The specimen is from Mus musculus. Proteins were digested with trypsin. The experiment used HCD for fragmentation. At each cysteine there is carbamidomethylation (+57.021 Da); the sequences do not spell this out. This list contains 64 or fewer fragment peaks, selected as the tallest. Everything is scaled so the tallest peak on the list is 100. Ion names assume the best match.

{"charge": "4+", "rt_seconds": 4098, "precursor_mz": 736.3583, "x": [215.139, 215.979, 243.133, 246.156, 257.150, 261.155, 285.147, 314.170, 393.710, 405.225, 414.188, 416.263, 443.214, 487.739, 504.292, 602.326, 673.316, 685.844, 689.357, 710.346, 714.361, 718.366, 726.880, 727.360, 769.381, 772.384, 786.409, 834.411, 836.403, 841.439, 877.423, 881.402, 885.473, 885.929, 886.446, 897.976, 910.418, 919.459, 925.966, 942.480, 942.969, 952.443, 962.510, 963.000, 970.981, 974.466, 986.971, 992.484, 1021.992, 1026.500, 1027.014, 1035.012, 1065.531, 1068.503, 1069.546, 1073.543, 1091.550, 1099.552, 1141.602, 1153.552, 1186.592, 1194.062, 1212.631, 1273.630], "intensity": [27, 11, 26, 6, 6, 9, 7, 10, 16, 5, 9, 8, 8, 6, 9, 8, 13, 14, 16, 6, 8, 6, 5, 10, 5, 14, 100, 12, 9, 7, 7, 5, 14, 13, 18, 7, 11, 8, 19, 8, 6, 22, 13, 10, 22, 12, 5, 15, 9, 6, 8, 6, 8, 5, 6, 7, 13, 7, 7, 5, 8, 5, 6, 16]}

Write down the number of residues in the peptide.
Length: 25 residues.

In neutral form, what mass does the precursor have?
2941.404 Da, the result of (m/z minus 1.00728) times 4.

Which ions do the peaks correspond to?
y2 = 261.16, y7 = 910.42, y11^2 = 714.36, y13^2 = 836.40, y14^2 = 885.93, y15^2 = 942.48, y16^2 = 970.98, y17^2 = 1035.01, y20^2 = 1194.06, b2 = 243.13, b3 = 314.17, b4 = 443.21, b7 = 727.36, y14-NH3^2 = 877.42, y17-NH3^2 = 1026.50, a2 = 215.14

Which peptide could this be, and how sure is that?
#1 LEAELGNM[+15.9949]QGLVEDFKNKYEDEINK (confidence 0.99)
Probable co-eluting peptide: GPHLVQSDGTVPFWAHAGNAIPSADQIR (4+, m/z 736.12): b4 = 405.23, y3 = 416.26, b5 = 504.29, y5 = 602.33, y6 = 689.36, y7 = 786.41, b8 = 834.41, b10 = 992.48, b11 = 1091.55, y11 = 1141.60, y12 = 1212.63